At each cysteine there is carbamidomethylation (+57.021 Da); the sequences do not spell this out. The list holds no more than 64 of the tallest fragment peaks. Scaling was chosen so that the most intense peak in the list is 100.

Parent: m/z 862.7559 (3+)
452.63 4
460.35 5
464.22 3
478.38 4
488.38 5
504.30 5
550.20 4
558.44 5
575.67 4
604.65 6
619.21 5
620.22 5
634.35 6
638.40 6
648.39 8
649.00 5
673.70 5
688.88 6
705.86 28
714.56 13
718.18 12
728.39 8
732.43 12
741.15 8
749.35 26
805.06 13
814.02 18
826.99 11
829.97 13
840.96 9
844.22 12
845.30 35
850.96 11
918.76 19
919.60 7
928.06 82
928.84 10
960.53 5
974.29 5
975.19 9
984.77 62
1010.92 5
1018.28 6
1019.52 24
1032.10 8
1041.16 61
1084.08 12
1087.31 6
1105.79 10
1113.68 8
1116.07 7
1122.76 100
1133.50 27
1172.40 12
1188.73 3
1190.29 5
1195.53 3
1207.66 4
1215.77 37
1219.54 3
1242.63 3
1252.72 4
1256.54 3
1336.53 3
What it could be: {"GVSVYILLDESNFNHFLNM(ox)TEK": 0.99}
Mods: oxidation on M19
Molecular formula: C116H176N28O37S
Calculated mass: 2585.2472 Da
Matched intensity: 63%
Bond coverage: 13 of 21
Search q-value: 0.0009
Protein: Protein FAM83B (FAM83B, Q5T0W9)
Taxon: Homo sapiens
Precursor neutral mass: 2585.246 Da
Order taken from the database: G1-V2, L8-D9, F13-F16, N18-M19, T20-K22
Annotation:
452.63 4 ?
460.35 5 ?
464.22 3 ?
478.38 4 ?
488.38 5 ?
504.30 5 ?
550.20 4 ?
558.44 5 ?
575.67 4 ?
604.65 6 ?
619.21 5 ?
620.22 5 y5-H2O
634.35 6 ?
638.40 6 y5
648.39 8 ?
649.00 5 y10++
673.70 5 ?
688.88 6 ?
705.86 28 y11++
714.56 13 b7-H2O
718.18 12 ?
728.39 8 ?
732.43 12 b7
741.15 8 ?
749.35 26 y12++
805.06 13 ?
814.02 18 y13++
826.99 11 ?
829.97 13 ?
840.96 9 ?
844.22 12 ?
845.30 35 b15++ or b8
850.96 11 ?
918.76 19 b16++
919.60 7 ?
928.06 82 y15++
928.84 10 ?
960.53 5 b9
974.29 5 ?
975.19 9 b17++
984.77 62 y16++
1010.92 5 ?
1018.28 6 ?
1019.52 24 ?
1032.10 8 ?
1041.16 61 y17++
1084.08 12 ?
1087.31 6 ?
1105.79 10 b19++
1113.68 8 y18-H2O++
1116.07 7 ?
1122.76 100 y18++
1133.50 27 ?
1172.40 12 y19++
1188.73 3 ?
1190.29 5 ?
1195.53 3 ?
1207.66 4 ?
1215.77 37 y20++
1219.54 3 ?
1242.63 3 ?
1252.72 4 ?
1256.54 3 ?
1336.53 3 ?

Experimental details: Source species: Homo sapiens. CHAPS lysis, anti-NRBP1/2 or IgG immunoprecipitation on Protein G Dynabeads, 4–12% Bis-Tris gel, in-gel trypsin digestion; nanoLC C18 on LTQ Orbitrap XL (TOP5) or Orbitrap Elite (TOP25), data-dependent acquisition. Sample details: strain: MCF-7; material: cells; extract: immunoprecipitate, in-gel trypsin digest. The digest was prepared with trypsin. Fragment tolerance: 0.5 m/z.